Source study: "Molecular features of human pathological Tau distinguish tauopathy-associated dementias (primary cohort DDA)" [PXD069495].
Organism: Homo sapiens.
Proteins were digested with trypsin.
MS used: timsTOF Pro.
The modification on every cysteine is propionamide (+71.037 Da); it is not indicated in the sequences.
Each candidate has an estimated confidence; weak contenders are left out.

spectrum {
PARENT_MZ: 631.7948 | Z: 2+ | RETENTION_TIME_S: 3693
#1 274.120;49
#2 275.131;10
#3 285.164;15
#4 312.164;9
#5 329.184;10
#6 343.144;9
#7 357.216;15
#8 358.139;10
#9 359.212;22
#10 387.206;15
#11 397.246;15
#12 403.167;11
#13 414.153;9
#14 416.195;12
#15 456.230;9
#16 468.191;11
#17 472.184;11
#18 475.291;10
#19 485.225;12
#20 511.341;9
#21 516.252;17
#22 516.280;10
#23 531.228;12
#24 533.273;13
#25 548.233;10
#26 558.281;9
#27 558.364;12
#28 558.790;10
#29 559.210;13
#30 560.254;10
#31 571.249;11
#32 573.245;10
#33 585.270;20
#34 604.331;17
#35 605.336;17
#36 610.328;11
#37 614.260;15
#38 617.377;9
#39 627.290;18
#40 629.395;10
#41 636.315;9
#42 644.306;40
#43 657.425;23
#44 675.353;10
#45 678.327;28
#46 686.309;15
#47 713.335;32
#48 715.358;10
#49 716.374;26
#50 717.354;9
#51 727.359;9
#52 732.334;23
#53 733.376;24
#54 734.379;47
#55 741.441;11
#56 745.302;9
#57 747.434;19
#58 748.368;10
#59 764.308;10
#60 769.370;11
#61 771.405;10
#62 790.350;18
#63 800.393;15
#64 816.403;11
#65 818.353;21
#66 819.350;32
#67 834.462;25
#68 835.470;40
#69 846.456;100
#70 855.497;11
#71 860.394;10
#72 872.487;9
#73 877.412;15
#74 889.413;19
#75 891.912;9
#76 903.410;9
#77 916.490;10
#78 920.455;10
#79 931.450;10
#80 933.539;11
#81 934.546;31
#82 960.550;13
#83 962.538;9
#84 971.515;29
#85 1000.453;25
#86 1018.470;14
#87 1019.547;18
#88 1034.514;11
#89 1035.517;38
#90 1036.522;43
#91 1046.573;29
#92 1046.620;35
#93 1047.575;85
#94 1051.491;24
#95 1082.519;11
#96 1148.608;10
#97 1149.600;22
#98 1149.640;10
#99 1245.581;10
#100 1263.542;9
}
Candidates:
  MAALEQCLSEP	90%
Modified residues: only the fixed ones
Chemical formula: C52H87N13O19S2
Theoretical neutral mass: 1261.5683 Da
Error: +5.4 ppm
Intensity explained: 11%
Backbone bonds with an ion: 6 of 10
Protein match: Neurochondrin (NCDN, Q9UBB6)
Species: Homo sapiens
Neutral mass: 1261.575 Da
Order taken from the database: M1-A3, L8-S9, E10-P11
Peak assignments: 274.120 = b3, 387.206 = b4, 516.252 = b5, 644.306 = b6, 818.353 = b7, 1018.470 = b9, 1000.453 = b9-H2O, 359.212 = a4